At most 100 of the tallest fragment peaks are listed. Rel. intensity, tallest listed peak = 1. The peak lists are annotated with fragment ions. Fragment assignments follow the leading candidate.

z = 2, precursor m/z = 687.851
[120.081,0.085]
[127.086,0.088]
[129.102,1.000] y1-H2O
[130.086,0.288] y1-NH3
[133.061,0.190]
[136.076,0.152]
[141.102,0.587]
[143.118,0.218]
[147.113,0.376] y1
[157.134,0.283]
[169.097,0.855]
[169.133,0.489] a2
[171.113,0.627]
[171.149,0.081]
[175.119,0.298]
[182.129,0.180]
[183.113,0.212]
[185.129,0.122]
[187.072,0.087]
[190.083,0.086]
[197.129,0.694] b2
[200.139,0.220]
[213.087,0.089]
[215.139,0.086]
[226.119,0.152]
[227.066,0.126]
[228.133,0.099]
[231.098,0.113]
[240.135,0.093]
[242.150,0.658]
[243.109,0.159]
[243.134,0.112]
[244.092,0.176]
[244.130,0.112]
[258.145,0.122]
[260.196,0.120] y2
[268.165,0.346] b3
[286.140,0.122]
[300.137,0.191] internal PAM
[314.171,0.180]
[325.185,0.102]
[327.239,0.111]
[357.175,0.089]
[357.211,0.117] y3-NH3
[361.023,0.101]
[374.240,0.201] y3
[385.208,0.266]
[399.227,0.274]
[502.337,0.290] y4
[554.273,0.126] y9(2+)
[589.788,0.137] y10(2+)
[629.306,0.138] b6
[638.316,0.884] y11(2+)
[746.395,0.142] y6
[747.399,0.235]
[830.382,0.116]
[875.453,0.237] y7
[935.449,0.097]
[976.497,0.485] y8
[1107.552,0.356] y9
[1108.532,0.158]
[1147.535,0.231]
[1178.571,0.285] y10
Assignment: VPAMTEEDKNIK (high)
Formula: C58H99N15O21S; Monoisotopic mass: 1373.6861 Da; Intensity explained: 45%; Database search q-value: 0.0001; Organism: Mus musculus; Cleavage: one end was not made by the enzyme; Order taken from the database: E7-D8

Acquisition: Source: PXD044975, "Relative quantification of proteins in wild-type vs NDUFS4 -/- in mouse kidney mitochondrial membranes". Source organism: Mus musculus. Recorded for this sample: material: kidney mitochondrial membranes; genotype: Ndufs4 knockout (-/-); health: Leigh syndrome model; time: age 4-5 weeks. Enzyme: trypsin. Mass spectrometer: Q Exactive HF. Fragmentation method: HCD.